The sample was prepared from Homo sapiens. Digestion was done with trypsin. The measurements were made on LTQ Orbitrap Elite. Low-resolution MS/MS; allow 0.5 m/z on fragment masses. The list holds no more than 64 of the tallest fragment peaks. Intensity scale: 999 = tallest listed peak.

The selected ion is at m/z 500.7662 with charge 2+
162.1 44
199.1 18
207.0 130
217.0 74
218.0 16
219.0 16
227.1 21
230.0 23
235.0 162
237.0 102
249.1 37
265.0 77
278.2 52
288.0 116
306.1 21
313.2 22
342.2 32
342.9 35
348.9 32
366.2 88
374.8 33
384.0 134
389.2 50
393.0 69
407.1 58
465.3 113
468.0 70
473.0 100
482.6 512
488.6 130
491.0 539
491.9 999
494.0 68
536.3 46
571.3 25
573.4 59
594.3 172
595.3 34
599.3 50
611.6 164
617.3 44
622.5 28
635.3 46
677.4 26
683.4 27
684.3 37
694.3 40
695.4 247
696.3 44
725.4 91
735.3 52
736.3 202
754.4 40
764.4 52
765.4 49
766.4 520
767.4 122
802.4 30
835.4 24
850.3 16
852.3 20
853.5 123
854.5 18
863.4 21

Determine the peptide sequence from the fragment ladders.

Precursor record: m/z 500.7662 | charge 2+ | neutral mass 999.518 Da.

Series: y; read from: C-terminus; start: water plus a proton (19.018):
y2 265.0: +246.0 = a gap that could be D + M, or F + V, or M(+15.99) + V
y3 366.2: +101.2 = T
y4 465.3: +99.1 = V
y5 594.3: +129.0 = E
y6 695.4: +101.1 = T
y7 766.4: +71.0 = A
y8 853.5: +87.1 = S
Between the last y ion and the whole peptide (MH+): 147.0 = F

The b series goes from the N-terminus, and its starting value is a proton (1.007):
b ion 235.0: +234.0 = a gap, not read here
b ion 306.1: +71.1 = A
b ion 407.1: +101.0 = T
b ion 536.3: +129.2 = E
b ion 635.3: +99.0 = V
b ion 736.3: +101.0 = T
b ion 850.3: +114.0 = N
Gap from the last b ion to MH+ - H2O: 132.2 = a gap, not read here

So far the sequence reads FSATEVTN[gap 132.2], with masses in place of the unread parts.

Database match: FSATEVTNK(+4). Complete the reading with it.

K(+4) accounts for the 132.2 gap (calc. 132.120).
The whole peptide comes to 999.517 Da, against 999.518 measured.

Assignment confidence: high
Marked peaks: 207.0: a2+, 217.0: b2-H2O+, 235.0: b2+, 265.0: y2+, 288.0: b3-H2O+, 306.1: b3+, 366.2: y3+, 389.2: b4-H2O+, 407.1: b4+, 465.3: y4+, 491.9: p-H2O++, 536.3: b5+, 594.3: y5+, 595.3: y5+ M+1, 617.3: b6-H2O+, 635.3: b6+, 677.4: y6-H2O+, 695.4: y6+, 696.3: y6+ M+1, 736.3: b7+, 766.4: y7+, 767.4: y7+ M+1, 835.4: y8-H2O+, 850.3: b8+, 853.5: y8+, 854.5: y8+ M+1